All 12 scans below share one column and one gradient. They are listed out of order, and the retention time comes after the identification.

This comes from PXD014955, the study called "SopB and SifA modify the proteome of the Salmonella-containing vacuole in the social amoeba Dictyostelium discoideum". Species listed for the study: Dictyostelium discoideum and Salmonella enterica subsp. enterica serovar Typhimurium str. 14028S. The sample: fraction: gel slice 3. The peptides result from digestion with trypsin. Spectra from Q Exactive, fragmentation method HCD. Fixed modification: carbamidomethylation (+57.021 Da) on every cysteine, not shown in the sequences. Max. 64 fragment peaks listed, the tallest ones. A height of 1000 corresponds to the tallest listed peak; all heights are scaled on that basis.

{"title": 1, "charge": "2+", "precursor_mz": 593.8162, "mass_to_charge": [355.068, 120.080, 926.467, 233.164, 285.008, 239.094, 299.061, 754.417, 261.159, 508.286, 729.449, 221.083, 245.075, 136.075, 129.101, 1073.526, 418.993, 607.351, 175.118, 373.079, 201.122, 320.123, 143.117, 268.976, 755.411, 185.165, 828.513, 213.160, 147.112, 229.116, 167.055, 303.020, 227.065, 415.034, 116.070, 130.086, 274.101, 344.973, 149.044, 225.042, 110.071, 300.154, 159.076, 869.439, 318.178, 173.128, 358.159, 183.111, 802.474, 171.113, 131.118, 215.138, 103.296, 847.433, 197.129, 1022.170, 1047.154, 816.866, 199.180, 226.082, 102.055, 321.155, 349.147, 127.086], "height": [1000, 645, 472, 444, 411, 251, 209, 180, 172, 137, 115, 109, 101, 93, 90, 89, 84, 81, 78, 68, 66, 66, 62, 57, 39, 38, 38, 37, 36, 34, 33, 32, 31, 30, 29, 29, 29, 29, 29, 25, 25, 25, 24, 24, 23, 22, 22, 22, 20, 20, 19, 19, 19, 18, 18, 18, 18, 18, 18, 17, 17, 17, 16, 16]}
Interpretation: LFGDFVGLYR (prob. 99%)
Fragment ions: {"Imm-F": 120.080, "Imm-Y": 136.075, "internal GL-CO": 143.117, "internal GL": 171.113, "y1": 175.118, "a2": 233.164, "b2": 261.159, "b3": 318.178, "internal FGD": 320.123, "y2-NH3": 321.155, "y4": 508.286, "y5": 607.351, "y6": 754.417, "y7": 869.439, "y8": 926.467, "y9": 1073.526}
Retention time: 19.0 min

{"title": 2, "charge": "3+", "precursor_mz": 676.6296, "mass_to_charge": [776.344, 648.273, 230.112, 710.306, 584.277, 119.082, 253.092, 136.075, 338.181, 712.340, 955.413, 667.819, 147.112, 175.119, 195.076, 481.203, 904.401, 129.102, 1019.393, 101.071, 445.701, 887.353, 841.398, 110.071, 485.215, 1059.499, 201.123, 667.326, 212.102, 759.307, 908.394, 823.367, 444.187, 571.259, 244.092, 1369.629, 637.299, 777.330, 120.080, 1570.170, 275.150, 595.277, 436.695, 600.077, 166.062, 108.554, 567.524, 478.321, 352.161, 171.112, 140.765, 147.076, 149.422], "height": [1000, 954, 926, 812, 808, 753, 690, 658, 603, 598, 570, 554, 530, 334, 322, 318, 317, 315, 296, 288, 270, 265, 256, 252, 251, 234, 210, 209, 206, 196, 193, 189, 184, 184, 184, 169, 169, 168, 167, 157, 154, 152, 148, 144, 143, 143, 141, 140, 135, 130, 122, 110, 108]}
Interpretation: TQEVHDPTTDQQYM(ox)YR (prob. 99%)
Fragment ions: {"Imm-Q": 101.071, "Imm-H": 110.071, "Imm-Y": 136.075, "y1": 175.119, "b2-H2O": 212.102, "b2": 230.112, "internal DQ": 244.092, "internal HD": 253.092, "y2": 338.181, "internal VHD": 352.161, "y6-NH3^2": 444.187, "b8-H2O^2": 445.701, "internal EVHD": 481.203, "y3": 485.215, "y4-CH4SO": 584.277, "b5": 595.277, "y4": 648.273, "b6": 710.306, "y5-CH4SO": 712.340, "y5-NH3": 759.307, "y5": 776.344, "y12-NH3^2": 777.330, "y6-NH3": 887.353, "y6": 904.401, "b8": 908.394, "y15-NH3^2": 955.413}
Retention time: 8.9 min

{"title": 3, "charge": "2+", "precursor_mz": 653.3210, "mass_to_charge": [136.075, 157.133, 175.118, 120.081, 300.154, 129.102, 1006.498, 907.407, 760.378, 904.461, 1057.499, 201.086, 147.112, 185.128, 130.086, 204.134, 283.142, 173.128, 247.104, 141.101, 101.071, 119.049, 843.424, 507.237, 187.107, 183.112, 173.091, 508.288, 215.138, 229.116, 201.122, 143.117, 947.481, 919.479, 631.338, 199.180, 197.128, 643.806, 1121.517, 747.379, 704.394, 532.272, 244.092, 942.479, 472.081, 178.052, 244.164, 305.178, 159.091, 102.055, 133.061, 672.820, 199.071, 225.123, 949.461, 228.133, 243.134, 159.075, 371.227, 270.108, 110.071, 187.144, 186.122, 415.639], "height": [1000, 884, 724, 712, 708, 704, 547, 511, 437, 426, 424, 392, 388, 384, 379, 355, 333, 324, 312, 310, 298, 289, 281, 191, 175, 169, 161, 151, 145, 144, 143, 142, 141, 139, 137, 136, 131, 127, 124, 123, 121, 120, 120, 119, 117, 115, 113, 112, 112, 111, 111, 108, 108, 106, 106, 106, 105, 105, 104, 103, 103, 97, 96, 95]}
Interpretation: ALDVM(ox)EVEIDR (prob. 99%)
Fragment ions: {"Imm-E": 102.055, "a2": 157.133, "y1": 175.118, "b2": 185.128, "b3": 300.154, "y4": 532.272, "y5": 631.338, "y6": 760.378, "y7": 907.407, "y8": 1006.498, "y9": 1121.517}
Retention time: 12.8 min

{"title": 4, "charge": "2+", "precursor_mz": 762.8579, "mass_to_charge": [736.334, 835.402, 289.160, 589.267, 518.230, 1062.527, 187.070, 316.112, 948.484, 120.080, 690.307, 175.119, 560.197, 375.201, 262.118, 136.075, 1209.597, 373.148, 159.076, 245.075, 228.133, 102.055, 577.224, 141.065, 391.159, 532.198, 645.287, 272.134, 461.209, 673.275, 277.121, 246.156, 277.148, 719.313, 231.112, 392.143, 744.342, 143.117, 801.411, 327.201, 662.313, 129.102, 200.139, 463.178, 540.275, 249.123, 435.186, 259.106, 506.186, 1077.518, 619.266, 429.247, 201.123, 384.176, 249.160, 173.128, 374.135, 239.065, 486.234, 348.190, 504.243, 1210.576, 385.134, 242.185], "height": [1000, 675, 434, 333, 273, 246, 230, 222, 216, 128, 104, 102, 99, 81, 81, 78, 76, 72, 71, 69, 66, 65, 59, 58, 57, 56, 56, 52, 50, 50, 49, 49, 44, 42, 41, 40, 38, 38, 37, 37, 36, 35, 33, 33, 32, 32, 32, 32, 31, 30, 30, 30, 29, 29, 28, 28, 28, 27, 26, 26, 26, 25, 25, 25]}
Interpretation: ADEFNLVFAGGDNR (prob. 99%)
Fragment ions: {"Imm-E": 102.055, "Imm-F": 120.080, "a2": 159.076, "y1": 175.119, "b2": 187.070, "internal NL-CO": 200.139, "internal NL": 228.133, "internal DE": 245.075, "internal FN": 262.118, "y2-NH3": 272.134, "y2": 289.160, "b3": 316.112, "internal NLV": 327.201, "internal EFN-H2O": 373.148, "internal DEF-H2O": 374.135, "internal FNL": 375.201, "internal EFN": 391.159, "internal DEF": 392.143, "a4": 435.186, "y4": 461.209, "b4": 463.178, "internal EFNL": 504.243, "internal DEFN": 506.186, "y5": 518.230, "b5-NH3": 560.197, "b5": 577.224, "y6": 589.267, "a6": 662.313, "b6-NH3": 673.275, "b6": 690.307, "y7-NH3": 719.313, "y7": 736.334, "y8": 835.402, "y9": 948.484, "y10": 1062.527, "y11": 1209.597}
Retention time: 16.9 min

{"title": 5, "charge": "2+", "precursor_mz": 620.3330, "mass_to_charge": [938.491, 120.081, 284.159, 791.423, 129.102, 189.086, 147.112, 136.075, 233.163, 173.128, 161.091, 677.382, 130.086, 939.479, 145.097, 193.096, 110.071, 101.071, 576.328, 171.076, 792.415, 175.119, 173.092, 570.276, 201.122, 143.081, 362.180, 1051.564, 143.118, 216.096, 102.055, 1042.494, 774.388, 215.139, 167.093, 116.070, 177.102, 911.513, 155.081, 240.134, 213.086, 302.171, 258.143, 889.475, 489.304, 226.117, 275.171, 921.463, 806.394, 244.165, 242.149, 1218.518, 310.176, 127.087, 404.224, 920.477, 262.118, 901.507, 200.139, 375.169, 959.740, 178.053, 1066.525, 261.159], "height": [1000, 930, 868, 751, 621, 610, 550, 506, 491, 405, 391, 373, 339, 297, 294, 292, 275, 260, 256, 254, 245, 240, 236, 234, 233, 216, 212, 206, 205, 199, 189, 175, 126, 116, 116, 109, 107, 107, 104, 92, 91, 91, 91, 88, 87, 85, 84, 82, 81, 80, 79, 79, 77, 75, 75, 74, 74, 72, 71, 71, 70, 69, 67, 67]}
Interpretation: TSLFNTSTLQK (prob. 99%)
Fragment ions: {"Imm-Q": 101.071, "Imm-F": 120.081, "y1-H2O": 129.102, "y1-NH3": 130.086, "y1": 147.112, "a2": 161.091, "b2-H2O": 171.076, "internal SL-CO": 173.128, "b2": 189.086, "internal SL": 201.122, "internal TL": 215.139, "internal NT": 216.096, "internal LF-CO": 233.163, "internal LQ": 242.149, "y2-NH3": 258.143, "internal LF": 261.159, "internal FN": 262.118, "y2": 275.171, "b3-H2O": 284.159, "b3": 302.171, "y4": 489.304, "y5": 576.328, "y6": 677.382, "y7-NH3": 774.388, "y7": 791.423, "y8-H2O": 920.477, "y8-NH3": 921.463, "y8": 938.491, "y9": 1051.564}
Retention time: 11.7 min

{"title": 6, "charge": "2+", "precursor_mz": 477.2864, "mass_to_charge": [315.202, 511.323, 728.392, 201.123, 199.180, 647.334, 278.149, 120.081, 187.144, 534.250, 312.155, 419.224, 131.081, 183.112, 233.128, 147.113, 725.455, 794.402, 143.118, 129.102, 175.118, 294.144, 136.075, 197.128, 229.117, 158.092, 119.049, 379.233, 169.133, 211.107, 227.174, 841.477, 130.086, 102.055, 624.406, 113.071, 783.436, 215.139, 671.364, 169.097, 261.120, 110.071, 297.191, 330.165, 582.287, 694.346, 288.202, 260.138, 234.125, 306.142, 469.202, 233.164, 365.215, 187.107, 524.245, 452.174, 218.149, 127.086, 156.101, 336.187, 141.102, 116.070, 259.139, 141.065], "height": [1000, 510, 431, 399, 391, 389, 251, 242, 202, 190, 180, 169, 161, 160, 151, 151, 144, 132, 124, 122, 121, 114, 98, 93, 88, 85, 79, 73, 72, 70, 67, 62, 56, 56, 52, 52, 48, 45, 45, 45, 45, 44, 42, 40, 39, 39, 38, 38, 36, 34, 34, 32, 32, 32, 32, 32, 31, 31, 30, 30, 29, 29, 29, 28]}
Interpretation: EVTIPVPAK (prob. 99%)
Fragment ions: {"a1": 102.055, "y1-H2O": 129.102, "y1-NH3": 130.086, "y1": 147.113, "a2": 201.123, "b2-H2O": 211.107, "y2": 218.149, "b2": 229.117, "y3-H2O": 297.191, "b3-H2O": 312.155, "y3": 315.202, "b3": 330.165, "internal PVPA": 365.215, "y5": 511.323, "y6": 624.406, "y7": 725.455}
Retention time: 10.6 min

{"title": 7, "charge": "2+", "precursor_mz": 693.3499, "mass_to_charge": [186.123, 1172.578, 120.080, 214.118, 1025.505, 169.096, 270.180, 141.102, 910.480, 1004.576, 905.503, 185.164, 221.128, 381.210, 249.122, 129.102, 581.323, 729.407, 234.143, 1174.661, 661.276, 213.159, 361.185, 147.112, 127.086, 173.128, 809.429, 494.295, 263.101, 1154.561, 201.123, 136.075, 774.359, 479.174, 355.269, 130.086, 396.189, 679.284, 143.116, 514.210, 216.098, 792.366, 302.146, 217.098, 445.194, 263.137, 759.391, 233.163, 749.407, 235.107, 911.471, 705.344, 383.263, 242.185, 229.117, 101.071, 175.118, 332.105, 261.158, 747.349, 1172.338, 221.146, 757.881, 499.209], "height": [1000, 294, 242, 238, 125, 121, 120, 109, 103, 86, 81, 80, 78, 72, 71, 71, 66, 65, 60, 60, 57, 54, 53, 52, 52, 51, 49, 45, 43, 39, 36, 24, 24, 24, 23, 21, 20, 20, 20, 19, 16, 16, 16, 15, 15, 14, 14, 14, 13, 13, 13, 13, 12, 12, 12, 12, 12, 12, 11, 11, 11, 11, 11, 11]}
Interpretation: NVFDTDLSLFSK (prob. 99%)
Fragment ions: {"Imm-F": 120.080, "y1-H2O": 129.102, "y1-NH3": 130.086, "y1": 147.112, "internal LS-CO": 173.128, "a2": 186.123, "internal LS": 201.123, "b2": 214.118, "internal FS-H2O": 217.098, "internal DL": 229.117, "internal LF-CO": 233.163, "y2": 234.143, "internal FS": 235.107, "internal LF": 261.158, "internal FD": 263.101, "internal DTD": 332.105, "b3": 361.185, "y3": 381.210, "internal FDTD": 479.174, "y4": 494.295, "y5": 581.323, "y7": 809.429, "y8": 910.480, "y9": 1025.505, "y10-H2O": 1154.561, "y10": 1172.578}
Retention time: 19.8 min

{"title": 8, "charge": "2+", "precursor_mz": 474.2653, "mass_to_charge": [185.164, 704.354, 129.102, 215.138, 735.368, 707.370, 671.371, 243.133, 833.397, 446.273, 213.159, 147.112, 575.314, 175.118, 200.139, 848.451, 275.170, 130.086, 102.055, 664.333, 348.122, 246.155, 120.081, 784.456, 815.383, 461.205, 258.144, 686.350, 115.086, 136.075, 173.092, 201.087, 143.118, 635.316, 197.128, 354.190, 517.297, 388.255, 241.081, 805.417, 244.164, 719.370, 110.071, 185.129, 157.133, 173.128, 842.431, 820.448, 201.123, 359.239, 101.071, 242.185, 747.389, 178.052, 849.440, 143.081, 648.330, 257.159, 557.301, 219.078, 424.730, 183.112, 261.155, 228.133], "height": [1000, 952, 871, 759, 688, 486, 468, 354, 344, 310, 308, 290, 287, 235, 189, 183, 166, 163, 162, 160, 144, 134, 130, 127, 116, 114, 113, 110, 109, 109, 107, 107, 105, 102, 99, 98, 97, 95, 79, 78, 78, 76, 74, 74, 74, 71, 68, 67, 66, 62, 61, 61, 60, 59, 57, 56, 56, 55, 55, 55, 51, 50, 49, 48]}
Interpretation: VLAM(ox)EIQK (prob. 99%)
Fragment ions: {"Imm-Q": 101.071, "Imm-E": 102.055, "y1-H2O": 129.102, "y1-NH3": 130.086, "y1": 147.112, "a2": 185.164, "b2": 213.159, "y2-H2O": 257.159, "y2-NH3": 258.144, "y2": 275.170, "internal AM(ox)E": 348.122, "y3": 388.255, "y7^2": 424.730, "internal LAM(ox)E": 461.205, "y4": 517.297, "y5": 664.333, "y6-CH4SO": 671.371, "y6": 735.368, "y7-CH4SO": 784.456, "y7": 848.451}
Retention time: 6.6 min

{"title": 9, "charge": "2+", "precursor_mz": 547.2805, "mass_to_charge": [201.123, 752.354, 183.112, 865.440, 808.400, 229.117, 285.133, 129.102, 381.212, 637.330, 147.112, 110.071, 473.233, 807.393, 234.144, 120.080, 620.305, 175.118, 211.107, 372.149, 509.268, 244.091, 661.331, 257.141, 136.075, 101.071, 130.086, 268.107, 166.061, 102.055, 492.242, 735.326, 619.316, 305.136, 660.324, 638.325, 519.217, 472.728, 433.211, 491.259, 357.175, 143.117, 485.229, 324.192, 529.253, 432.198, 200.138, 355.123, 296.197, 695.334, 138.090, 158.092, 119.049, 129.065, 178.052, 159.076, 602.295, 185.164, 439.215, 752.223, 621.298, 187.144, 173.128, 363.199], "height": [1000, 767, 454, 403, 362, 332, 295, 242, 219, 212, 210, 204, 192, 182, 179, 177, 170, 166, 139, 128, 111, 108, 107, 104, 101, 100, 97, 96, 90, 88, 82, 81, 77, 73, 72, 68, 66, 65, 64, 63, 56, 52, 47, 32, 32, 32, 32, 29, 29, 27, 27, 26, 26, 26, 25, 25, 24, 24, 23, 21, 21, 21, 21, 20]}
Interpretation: EVIDQQFSK (prob. 99%)
Fragment ions: {"Imm-Q": 101.071, "a1": 102.055, "Imm-F": 120.080, "y1-H2O": 129.102, "y1-NH3": 130.086, "y1": 147.112, "a2": 201.123, "b2-H2O": 211.107, "b2": 229.117, "y2": 234.144, "internal DQ": 244.091, "b3-H2O": 324.192, "internal IDQ": 357.175, "y3-H2O": 363.199, "internal DQQ": 372.149, "y3": 381.212, "b4-H2O": 439.215, "y4-H2O": 491.259, "y4-NH3": 492.242, "y4": 509.268, "internal DQQF": 519.217, "y5-H2O": 619.316, "y5-NH3": 620.305, "y5": 637.330, "b6-H2O": 695.334, "y6-NH3": 735.326, "y6": 752.354, "y7": 865.440}
Retention time: 9.1 min

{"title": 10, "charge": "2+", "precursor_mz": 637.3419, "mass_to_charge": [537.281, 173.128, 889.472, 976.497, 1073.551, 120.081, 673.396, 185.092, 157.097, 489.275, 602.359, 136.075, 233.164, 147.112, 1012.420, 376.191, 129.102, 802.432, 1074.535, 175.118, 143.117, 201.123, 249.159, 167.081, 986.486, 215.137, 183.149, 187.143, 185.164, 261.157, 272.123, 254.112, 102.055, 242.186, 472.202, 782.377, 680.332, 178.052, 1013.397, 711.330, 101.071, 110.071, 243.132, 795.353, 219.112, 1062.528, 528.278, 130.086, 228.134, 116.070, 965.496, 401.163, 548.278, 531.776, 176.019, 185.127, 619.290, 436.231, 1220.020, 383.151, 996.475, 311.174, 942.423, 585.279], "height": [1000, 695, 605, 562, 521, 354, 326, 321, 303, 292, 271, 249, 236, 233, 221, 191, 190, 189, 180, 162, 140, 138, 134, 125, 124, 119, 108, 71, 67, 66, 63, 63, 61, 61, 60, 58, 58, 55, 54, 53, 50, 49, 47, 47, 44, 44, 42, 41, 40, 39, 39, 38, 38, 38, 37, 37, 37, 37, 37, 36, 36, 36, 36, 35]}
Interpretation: SLPSSEALLNSR (prob. 99%)
Fragment ions: {"Imm-E": 102.055, "internal PS-CO": 157.097, "internal PS-H2O": 167.081, "a2": 173.128, "y1": 175.118, "internal PS": 185.092, "internal AL": 185.127, "b2": 201.123, "internal LN": 228.134, "internal PSS-H2O": 254.112, "internal PSS": 272.123, "y3": 376.191, "internal PSSE": 401.163, "y8-H2O^2": 436.231, "internal PSSEA": 472.202, "y4": 489.275, "y10-H2O^2": 528.278, "y10^2": 537.281, "y5": 602.359, "y6": 673.396, "y7": 802.432, "y8": 889.472, "y9": 976.497, "y10": 1073.551}
Retention time: 11.7 min

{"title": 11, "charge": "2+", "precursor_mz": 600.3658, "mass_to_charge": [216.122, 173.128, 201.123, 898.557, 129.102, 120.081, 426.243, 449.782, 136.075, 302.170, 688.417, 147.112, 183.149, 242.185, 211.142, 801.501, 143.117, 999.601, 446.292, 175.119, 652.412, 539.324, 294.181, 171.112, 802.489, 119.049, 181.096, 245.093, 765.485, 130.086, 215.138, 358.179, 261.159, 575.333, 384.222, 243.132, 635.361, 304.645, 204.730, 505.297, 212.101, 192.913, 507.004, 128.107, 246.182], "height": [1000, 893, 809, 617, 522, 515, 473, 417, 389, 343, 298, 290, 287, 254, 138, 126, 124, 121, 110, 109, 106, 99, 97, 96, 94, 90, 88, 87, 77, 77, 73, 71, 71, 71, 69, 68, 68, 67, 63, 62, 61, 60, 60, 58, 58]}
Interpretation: SLTPLLESLVK (prob. 99%)
Fragment ions: {"y1-H2O": 129.102, "y1-NH3": 130.086, "y1": 147.112, "a2": 173.128, "internal PL-CO": 183.149, "b2": 201.123, "internal PL": 211.142, "internal LT": 215.138, "internal LE": 243.132, "y2": 246.182, "b3": 302.170, "y4": 446.292, "y8^2": 449.782, "y5": 575.333, "y6": 688.417, "y7": 801.501, "y8": 898.557, "y9": 999.601}
Retention time: 19.1 min

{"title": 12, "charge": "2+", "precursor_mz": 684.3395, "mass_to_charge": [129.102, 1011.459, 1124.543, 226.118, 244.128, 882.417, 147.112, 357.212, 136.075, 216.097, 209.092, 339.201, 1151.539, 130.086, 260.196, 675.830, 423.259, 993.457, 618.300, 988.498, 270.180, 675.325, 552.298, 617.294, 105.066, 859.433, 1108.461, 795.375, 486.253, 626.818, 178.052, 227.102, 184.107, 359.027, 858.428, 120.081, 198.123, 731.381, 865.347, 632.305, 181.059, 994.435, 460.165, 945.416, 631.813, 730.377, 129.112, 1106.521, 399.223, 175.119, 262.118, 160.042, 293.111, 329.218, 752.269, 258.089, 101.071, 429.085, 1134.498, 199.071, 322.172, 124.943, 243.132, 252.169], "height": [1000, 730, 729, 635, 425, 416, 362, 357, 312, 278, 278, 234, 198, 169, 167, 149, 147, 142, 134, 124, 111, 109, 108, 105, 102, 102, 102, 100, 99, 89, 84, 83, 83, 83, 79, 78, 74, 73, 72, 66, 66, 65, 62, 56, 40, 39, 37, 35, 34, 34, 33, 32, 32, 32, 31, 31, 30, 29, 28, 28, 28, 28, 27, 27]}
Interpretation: DKLESNEEYLK (prob. 99%)
Fragment ions: {"y1-H2O": 129.102, "y1-NH3": 130.086, "Imm-Y": 136.075, "y1": 147.112, "b2-H2O": 226.118, "b2-NH3": 227.102, "internal LE": 243.132, "b2": 244.128, "y2": 260.196, "internal EY": 293.111, "a3": 329.218, "b3-H2O": 339.201, "b3": 357.212, "y3": 423.259, "internal ESNE": 460.165, "b4": 486.253, "y4": 552.298, "y10^2": 626.818, "parent-H2O^2": 675.325, "parent-NH3^2": 675.830, "y7": 882.417, "b8": 945.416, "y8-H2O": 993.457, "y8-NH3": 994.435, "y8": 1011.459, "y9-H2O": 1106.521, "y9": 1124.543}
Retention time: 8.6 min